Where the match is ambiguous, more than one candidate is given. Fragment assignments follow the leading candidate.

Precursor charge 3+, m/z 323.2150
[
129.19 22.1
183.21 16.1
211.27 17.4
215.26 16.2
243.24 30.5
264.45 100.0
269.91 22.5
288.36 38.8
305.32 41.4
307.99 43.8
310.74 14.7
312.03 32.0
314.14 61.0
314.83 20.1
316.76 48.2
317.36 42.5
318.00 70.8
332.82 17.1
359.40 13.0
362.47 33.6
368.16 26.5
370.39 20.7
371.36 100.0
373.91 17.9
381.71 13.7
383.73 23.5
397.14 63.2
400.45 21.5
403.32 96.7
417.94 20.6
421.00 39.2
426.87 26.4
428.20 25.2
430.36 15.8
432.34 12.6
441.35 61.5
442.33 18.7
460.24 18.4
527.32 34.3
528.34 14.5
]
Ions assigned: y3 +VAK = 317.36; y4 +L = 430.36; y5 +P = 527.32; y5²⁺ = 264.45; b4 = 370.39; b5 +A = 441.35; b6²⁺ +P = 269.91; y1-H2O = 129.19; b2-NH3 = 211.27; b5 13C = 442.33; y5 13C = 528.34
Candidates:
1. KVAAAPLVAK [very likely]
Modifications: none
Elemental formula: C45H82N12O11
Calculated mass: 966.6226 Da
Mass error: +0.6 ppm
Matched intensity: 27%
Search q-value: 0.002
Order taken from the database: K1-A4, V8-K10

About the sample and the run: This one is from Magallana gigas. The sample: material: gill mitochondria; extract: phosphoprotein-enriched mitochondrial proteins. Digestion: trypsin. The fragment scans are low resolution (about ±0.5 m/z).